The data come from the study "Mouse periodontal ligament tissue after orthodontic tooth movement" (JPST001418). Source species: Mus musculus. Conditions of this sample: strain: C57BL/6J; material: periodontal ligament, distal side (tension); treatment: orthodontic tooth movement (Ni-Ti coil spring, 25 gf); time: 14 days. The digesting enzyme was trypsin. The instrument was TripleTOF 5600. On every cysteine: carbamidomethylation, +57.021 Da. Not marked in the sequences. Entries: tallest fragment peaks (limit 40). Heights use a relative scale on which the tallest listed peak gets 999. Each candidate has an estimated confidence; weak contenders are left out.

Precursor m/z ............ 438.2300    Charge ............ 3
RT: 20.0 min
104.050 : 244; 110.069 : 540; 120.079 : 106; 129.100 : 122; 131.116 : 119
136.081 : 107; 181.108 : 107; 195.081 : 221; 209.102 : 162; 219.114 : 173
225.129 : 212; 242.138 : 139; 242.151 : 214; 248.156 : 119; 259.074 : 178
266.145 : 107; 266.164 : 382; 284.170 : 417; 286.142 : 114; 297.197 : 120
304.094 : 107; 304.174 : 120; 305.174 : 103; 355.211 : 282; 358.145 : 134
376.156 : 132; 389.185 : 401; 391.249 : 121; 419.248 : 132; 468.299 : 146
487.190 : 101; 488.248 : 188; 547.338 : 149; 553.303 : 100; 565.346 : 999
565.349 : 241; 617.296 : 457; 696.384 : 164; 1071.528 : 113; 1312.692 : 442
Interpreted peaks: 565.346 y5, 110.069 Imm-H, 617.296 b5, 284.170 y2, 389.185 b3, 355.211 y3, 242.151 b2, 488.248 b4, 696.384 y6, 209.102 internal AH, 468.299 y4, 358.145 internal EMP, 376.156 internal M[+15.9949]VE, 1071.528 y9, 181.108 internal AH-CO
Best hit: LQM[+15.9949]VEMPLAHK
Confidence: 99%
Other candidates: none found
Molecular formula: C57H97N15O16S2
Share of listed intensity explained: 52%
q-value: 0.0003
Source protein: Serpin H1 (Serpinh1, P19324)
Precursor neutral mass: 1311.668 Da
Residues whose order the peaks leave open: L1-Q2, H10-K11